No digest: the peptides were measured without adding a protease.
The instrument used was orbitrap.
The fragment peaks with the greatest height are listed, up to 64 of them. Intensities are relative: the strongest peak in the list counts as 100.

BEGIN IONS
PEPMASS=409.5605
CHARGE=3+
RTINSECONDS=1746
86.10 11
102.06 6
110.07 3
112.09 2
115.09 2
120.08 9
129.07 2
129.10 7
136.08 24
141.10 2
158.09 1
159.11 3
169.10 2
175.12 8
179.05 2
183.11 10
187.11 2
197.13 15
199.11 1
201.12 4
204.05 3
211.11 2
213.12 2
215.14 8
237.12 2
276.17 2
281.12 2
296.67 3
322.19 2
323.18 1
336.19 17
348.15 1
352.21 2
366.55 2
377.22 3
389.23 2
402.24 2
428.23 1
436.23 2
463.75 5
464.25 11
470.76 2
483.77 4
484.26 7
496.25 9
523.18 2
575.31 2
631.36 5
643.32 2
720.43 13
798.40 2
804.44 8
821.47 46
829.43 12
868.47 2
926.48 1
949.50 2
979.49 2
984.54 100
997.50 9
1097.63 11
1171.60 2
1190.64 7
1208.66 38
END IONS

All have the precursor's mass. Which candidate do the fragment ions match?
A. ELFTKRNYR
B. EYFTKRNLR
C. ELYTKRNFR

Answer: C (ELYTKRNFR). Matching b and y ions: 3 for A, 2 for B and 8 for C.

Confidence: 0.99
Fragment assignments: 86.10: immonium L/I | 102.06: a1 | 112.09: immonium R-NH3 | 120.08: immonium F | 136.08: immonium Y | 158.09: y1-NH3 | 175.12: y1 | 215.14: a2 | 296.67: y4^2 | 322.19: y2 | 352.21: y5-NH3^2 | 366.55: y8^3 | 402.24: y6-H2O^2 | 436.23: y3 | 483.77: y7-H2O^2 | 484.26: y7-NH3^2 | 575.31: y4-NH3 | 720.43: y5 | 804.44: y6-NH3 | 821.47: y6 | 984.54: y7 | 1097.63: y8